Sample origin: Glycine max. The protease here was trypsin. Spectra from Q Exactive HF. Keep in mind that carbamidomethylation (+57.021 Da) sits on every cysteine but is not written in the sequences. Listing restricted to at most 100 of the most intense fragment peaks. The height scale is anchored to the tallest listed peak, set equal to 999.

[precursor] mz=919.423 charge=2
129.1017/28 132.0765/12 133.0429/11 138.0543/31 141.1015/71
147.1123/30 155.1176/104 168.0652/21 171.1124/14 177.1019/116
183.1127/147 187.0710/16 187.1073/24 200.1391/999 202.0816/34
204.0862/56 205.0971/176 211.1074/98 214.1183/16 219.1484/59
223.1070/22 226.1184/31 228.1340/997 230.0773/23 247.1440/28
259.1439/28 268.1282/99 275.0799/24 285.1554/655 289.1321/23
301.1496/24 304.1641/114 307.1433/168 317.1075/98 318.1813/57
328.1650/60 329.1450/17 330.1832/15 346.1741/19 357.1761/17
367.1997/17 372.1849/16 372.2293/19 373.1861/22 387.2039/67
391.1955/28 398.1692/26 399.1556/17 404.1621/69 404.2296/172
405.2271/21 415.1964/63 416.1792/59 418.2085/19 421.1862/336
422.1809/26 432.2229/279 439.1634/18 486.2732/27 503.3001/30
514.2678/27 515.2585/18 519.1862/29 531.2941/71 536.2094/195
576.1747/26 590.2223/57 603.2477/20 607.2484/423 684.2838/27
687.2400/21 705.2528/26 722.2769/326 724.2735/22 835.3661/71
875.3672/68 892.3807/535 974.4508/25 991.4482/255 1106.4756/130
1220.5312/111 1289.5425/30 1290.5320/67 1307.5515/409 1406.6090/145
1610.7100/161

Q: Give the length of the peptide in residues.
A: Peptide length = 17 residues.

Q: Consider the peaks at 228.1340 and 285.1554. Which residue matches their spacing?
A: Peak-to-peak difference 57.0214; matches glycine (G), residue mass 57.0215.

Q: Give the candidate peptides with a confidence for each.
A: NIGFVSNDVGLDADNCK
Probability correct: 99%
Alternative assignments: none close

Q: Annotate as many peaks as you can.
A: 147.1123: y1 | 307.1433: y2 | 421.1862: y3 | 536.2094: y4 | 607.2484: y5 | 722.2769: y6 | 835.3661: y7 | 892.3807: y8 | 991.4482: y9 | 1106.4756: y10 | 1307.5515: y12 | 1406.6090: y13 | 1610.7100: y15 | 228.1340: b2 | 285.1554: b3 | 432.2229: b4 | 531.2941: b5 | 129.1017: y1-H2O | 289.1321: y2-H2O | 404.1621: y3-NH3 | 519.1862: y4-NH3 | 590.2223: y5-NH3 | 705.2528: y6-NH3 | 1289.5425: y12-H2O | 1290.5320: y12-NH3 | 211.1074: b2-NH3 | 268.1282: b3-NH3 | 415.1964: b4-NH3 | 514.2678: b5-NH3 | 200.1391: a2 | 404.2296: a4 | 503.3001: a5 | 171.1124: internal IG | 177.1019: internal GF-CO | 187.0710: internal DA | 187.1073: internal VS | 202.0816: internal SN | 205.0971: internal GF | 219.1484: internal FV-CO | 230.0773: internal ND | 247.1440: internal FV | 275.0799: internal NC | 301.1496: internal VSN | 304.1641: internal GFV | 317.1075: internal SND | 318.1813: internal IGF | 329.1450: internal NDV | 357.1761: internal GLDA | 391.1955: internal GFVS | 416.1792: internal VSND | 133.0429: imm. C(cam)

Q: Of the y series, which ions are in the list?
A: y1, y2, y3, y4, y5, y6, y7, y8, y9, y10, y12, y13 and y15.